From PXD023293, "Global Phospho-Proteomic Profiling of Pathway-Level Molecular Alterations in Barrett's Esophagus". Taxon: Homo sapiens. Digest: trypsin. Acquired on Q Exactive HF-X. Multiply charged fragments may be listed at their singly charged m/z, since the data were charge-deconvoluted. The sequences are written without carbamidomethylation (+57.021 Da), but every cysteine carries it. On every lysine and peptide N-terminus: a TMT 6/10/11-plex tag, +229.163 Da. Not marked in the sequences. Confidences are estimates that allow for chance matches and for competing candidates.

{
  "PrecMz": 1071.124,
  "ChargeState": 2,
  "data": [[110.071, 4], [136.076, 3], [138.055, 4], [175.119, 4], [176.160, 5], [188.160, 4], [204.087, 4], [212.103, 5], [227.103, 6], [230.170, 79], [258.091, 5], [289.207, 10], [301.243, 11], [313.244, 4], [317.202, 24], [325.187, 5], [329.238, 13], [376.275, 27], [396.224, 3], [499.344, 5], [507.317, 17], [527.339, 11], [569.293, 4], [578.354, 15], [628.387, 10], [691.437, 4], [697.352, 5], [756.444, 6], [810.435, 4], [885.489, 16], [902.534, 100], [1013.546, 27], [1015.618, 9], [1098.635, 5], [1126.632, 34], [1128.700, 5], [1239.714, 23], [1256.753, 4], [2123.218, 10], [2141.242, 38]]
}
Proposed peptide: SPLTQEQLIPNLAMK - 99%
PTMs: only the fixed ones
Elemental formula: C90[13C]8H167N21[15N]2O27S
Explained intensity: 86%
Protein match: E3 ubiquitin-protein ligase CHIP (STUB1, Q9UNE7)
Species: Homo sapiens
Observed mass: 2140.233 Da
Peak identities:
y1	376.275
y2	507.317
y3	578.354
y4	691.437
y6	902.534
y7	1015.618
y8	1128.700
y9	1256.753
b1	317.202
b3	527.339
b4	628.387
b5	756.444
b6	885.489
b7	1013.546
b8	1126.632
b9	1239.714
a1	289.207
a3	499.344
a8	1098.635
prec	2141.242
int. PN	212.103
int. IPN	325.187
int. PNLA	396.224
int. PLTQE	569.293
int. PLTQEQ	697.352
cleaved tag	230.170